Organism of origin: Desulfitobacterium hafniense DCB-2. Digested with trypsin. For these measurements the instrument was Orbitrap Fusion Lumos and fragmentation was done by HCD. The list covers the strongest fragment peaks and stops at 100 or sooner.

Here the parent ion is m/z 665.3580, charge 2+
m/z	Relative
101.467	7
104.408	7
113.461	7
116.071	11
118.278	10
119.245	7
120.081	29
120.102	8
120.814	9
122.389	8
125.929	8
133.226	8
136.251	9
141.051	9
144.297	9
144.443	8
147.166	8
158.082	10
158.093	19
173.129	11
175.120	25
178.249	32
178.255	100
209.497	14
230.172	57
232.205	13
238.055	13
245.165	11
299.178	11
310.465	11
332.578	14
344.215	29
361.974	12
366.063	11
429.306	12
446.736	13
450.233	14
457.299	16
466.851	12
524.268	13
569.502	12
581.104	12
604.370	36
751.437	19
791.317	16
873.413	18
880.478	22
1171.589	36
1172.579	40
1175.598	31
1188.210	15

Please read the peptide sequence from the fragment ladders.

Precursor record: m/z 665.3580 | charge 2+ | neutral mass 1328.701 Da.

y series, read from the C-terminus, starting from water plus a proton (19.018):
y1 175.120: +156.102 = R
y 450.233: +275.113 = a gap (could be F + Q, or M(+15.99) + Q, in either order)
y 873.413: +423.180 = a stretch of undetermined residues
Delta mass, final y ion to intact peptide (MH+): 456.30 = a gap (could be A + R, or L/I + N, or Q + V, after taking off the terminal +229.16, in either order)

For the b series, read from the N-terminus and start from a proton (1.007):
b1 344.215: +343.208 = N with the terminal +229.16
b2 457.299: +113.084 = L/I
b3 604.370: +147.071 = F
b4 751.437: +147.067 = F
b5 880.478: +129.041 = E

Reading, N- to C-terminus: (tmt)-NLFFE[275.113]R (unresolved stretches are given as masses). Each L may be isoleucine.

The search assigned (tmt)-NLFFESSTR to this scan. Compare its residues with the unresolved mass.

SST accounts for the 275.113 gap (calc. 275.112).
Peptide mass: 1328.693 Da (calculated).

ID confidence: almost certain, 99%
Assigned peaks: 120.081 -> imm. F; 158.093 -> y(1)-NH3+; 175.120 -> y(1)+; 230.172 -> whole tag; 344.215 -> b(1)+; 429.306 -> a(2)+; 450.233 -> y(4)+; 457.299 -> b(2)+; 604.370 -> b(3)+; 751.437 -> b(4)+; 873.413 -> y(7)+; 880.478 -> b(5)+